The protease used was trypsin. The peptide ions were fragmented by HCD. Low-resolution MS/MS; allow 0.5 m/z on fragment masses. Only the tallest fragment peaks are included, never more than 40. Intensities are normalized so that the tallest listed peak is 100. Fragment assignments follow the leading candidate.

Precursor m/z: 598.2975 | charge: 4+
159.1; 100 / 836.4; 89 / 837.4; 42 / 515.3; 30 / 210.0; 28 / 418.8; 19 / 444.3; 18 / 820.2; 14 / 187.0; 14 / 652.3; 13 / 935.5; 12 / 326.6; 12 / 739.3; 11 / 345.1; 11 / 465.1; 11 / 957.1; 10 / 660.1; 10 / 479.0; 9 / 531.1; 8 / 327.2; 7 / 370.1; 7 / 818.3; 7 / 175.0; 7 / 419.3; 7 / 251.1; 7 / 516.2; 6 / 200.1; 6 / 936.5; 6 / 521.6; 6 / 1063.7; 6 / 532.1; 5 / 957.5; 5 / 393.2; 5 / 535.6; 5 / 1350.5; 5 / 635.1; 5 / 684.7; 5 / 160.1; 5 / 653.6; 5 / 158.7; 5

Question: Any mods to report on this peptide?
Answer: Yes. Modification entry: carbamidomethylation on C8.

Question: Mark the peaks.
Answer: [(159.1, "a(2)"), (175.0, "y(1)"), (187.0, "b(2)"), (326.6, "y(6)++"), (345.1, "y(3)"), (370.1, "y(7)++"), (418.8, "y(8)++"), (444.3, "y(4)"), (515.3, "y(5)"), (516.2, "y(5) isotope"), (652.3, "y(6)"), (739.3, "y(7)"), (836.4, "y(8)"), (935.5, "y(9)"), (936.5, "y(9) isotope"), (1063.7, "y(10)")]

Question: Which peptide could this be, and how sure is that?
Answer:
- SVDDYHEC(cam)HLAKVPSHAVVAR (very strong, 99%)